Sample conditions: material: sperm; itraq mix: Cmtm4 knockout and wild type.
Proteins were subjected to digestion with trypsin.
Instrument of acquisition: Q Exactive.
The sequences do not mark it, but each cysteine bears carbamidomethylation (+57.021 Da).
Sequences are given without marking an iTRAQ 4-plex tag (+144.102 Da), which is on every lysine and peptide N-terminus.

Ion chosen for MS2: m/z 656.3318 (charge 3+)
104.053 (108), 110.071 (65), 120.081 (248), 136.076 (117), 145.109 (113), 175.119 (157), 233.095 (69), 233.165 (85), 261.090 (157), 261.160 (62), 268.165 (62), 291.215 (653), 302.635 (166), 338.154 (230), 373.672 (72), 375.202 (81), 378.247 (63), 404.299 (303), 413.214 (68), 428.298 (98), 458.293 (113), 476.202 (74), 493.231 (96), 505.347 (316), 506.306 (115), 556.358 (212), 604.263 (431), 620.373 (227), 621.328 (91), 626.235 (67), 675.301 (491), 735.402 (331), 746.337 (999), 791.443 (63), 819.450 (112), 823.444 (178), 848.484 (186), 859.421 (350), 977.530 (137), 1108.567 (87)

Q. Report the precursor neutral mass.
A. 1965.974 Da, from (m/z − 1.00728) × 3.

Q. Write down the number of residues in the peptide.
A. It contains 15 residues.

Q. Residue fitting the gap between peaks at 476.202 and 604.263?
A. They sit 128.061 apart, and that matches glutamine (Q) (residue mass 128.059).

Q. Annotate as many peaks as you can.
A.
* 291.215 = y1 +K
* 404.299 = y2 +L
* 505.347 = y3 +T
* 620.373 = y4 +D
* 735.402 = y5 +D
* 848.484 = y6 +L
* 977.530 = y7 +E
* 1108.567 = y8 +M
* 476.202 = b3 +CGN
* 604.263 = b4 +Q
* 675.301 = b5 +A
* 746.337 = b6 +A
* 859.421 = b7 +I
* 233.095 = ME-CO internal
* 261.090 = ME internal
* 104.053 = imm(M)
* 145.109 = whole tag

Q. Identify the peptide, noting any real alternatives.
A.
#1 CGNQAAIMELDDTLK	almost certain, 99%